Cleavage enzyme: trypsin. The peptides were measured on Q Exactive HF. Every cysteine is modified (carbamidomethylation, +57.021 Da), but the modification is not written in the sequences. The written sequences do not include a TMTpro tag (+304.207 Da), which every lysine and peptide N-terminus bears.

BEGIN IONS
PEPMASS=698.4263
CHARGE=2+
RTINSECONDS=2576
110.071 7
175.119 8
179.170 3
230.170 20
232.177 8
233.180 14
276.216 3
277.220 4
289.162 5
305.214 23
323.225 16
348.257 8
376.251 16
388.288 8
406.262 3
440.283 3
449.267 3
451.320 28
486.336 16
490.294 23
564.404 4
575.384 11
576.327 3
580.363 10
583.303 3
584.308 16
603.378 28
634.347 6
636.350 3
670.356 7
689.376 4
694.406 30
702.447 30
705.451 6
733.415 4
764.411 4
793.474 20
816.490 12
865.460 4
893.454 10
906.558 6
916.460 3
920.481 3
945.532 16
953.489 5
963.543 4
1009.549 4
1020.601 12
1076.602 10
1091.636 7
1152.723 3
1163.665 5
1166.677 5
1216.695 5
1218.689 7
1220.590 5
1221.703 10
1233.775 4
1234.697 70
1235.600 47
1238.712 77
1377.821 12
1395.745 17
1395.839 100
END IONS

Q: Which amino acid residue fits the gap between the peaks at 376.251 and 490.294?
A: A residue mass of 114.043, that of asparagine (N), matches the observed gap of 114.043.

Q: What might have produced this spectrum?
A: {"ANIVNEK": 0.99}

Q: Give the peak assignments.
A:
305.214	intact tag
348.257	a1
376.251	b1
451.320	y1
490.294	b2
575.384	a3
580.363	y2
603.378	b3
694.406	y3
702.447	b4
793.474	y4
816.490	b5
906.558	y5
945.532	b6
1020.601	y6
1395.839	precursor

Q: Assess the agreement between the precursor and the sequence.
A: We calculate m/z 698.4262, so the error is +0.1 ppm.

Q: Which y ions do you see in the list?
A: y1, y2, y3, y4, y5 and y6.